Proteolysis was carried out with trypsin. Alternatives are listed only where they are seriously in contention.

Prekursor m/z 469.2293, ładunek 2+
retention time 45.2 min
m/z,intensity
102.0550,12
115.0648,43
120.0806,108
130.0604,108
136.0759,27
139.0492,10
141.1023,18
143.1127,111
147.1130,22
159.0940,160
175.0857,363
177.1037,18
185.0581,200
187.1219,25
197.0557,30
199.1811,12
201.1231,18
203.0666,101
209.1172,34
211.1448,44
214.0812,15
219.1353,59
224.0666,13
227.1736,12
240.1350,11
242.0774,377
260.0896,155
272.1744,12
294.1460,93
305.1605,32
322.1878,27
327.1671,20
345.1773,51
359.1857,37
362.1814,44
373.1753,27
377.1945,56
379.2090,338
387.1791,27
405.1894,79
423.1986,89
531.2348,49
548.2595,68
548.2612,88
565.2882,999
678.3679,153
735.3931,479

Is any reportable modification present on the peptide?
Negative.

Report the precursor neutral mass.
A neutral mass of 936.444 Da follows from (m/z − 1.00728) × 2.

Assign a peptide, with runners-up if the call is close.
* DSGLWGFR - near certain

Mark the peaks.
y2 322.19
y3 379.21
y4 565.29
y5 678.37
y6 735.39
b2 203.07
b3 260.09
b4 373.18
y2-NH3 305.16
y3-NH3 362.18
y4-NH3 548.26
b2-H2O 185.06
b3-H2O 242.08
a4 345.18
Imm-F 120.08
Imm-W 159.09

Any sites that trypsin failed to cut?
Count: 0.

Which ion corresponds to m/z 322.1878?
The peak at m/z 322.1878 comes from y2, that is, the last 2 residues (FR), charge 1+.

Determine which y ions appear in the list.
y2, y3, y4, y5 and y6.